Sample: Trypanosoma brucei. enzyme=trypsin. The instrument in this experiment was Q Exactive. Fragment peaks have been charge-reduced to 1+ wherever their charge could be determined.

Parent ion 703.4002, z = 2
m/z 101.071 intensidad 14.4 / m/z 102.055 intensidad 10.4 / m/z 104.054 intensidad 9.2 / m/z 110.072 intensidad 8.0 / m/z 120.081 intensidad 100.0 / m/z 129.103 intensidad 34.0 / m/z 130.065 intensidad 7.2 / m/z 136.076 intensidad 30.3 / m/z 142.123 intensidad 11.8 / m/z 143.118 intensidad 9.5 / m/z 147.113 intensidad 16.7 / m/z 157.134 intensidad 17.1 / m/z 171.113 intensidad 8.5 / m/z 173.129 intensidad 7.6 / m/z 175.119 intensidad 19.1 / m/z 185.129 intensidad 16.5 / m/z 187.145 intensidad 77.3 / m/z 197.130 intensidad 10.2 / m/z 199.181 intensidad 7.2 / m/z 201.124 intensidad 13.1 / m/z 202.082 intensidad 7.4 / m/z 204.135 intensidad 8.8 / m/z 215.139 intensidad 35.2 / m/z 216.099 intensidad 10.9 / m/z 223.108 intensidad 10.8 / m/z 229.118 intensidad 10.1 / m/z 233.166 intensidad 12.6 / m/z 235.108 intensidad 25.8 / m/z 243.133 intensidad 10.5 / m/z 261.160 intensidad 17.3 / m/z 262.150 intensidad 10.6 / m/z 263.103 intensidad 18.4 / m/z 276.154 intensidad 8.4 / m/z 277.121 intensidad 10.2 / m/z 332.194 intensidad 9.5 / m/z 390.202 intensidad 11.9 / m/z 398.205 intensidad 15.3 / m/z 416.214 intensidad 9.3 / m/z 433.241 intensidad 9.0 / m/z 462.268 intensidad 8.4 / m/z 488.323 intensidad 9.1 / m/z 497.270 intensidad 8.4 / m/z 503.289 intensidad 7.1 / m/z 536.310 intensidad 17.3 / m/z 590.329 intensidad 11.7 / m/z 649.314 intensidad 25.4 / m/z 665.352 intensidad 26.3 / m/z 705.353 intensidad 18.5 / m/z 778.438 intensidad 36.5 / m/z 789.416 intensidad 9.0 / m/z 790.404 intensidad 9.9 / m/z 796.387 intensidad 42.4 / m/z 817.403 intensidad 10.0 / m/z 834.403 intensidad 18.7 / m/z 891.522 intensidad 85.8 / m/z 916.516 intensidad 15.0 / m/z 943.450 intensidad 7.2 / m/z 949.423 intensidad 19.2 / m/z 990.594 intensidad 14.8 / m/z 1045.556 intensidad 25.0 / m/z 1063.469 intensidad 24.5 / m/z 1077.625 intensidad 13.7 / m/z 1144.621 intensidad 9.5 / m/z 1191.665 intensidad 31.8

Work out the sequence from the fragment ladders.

The precursor has m/z 703.4002 and charge 2+, which gives a neutral mass of 1404.786 Da.

The y series goes from the C-terminus, and its starting value is water plus a proton (19.018):
y1 147.113: +128.095 = K
y2 276.154: +129.041 = E
y4 536.310: +260.156 = maybe F + L/I; order not shown
y5 665.352: +129.042 = E
y6 778.438: +113.086 = L/I
y7 891.522: +113.084 = L/I
y8 990.594: +99.072 = V
y9 1077.625: +87.031 = S
y10 1191.665: +114.040 = N
Step from the final y ion to the whole peptide (MH+): 214.13 = maybe L/I + T; order not shown

b ions read from the N-terminal end; the starting point is a proton (1.007):
b2 215.139: +214.132 = maybe L/I + T; order not shown
b4 416.214: +201.075 = maybe N + S; order not shown

That gives (214.132 Da)NSVLLE(260.156 Da)EK; these steps do not settle the rest. Leu and Ile weigh the same, so both are written L.

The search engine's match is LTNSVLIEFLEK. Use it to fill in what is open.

- LT: calculated 214.132, observed 214.132
- FL: calculated 260.152, observed 260.156
Whole peptide: calculated 1404.786 Da, measured 1404.786.

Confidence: 0.99
Peak identities: Imm-E at 102.06, Imm-F at 120.08, y1-H2O at 129.10, y1 at 147.11, a2 at 187.15, b2-H2O at 197.13, internal NS at 202.08, b2 at 215.14, internal TN at 216.10, internal FL-CO at 233.17, internal IE at 243.13, internal FL at 261.16, y2 at 276.15, internal EF at 277.12, internal IEF at 390.20, b4-H2O at 398.21, b4 at 416.21, b5-H2O at 497.27, internal LIEF at 503.29, y4 at 536.31, y5 at 665.35, y6 at 778.44, y7 at 891.52, y8 at 990.59, y9 at 1077.63, y10 at 1191.67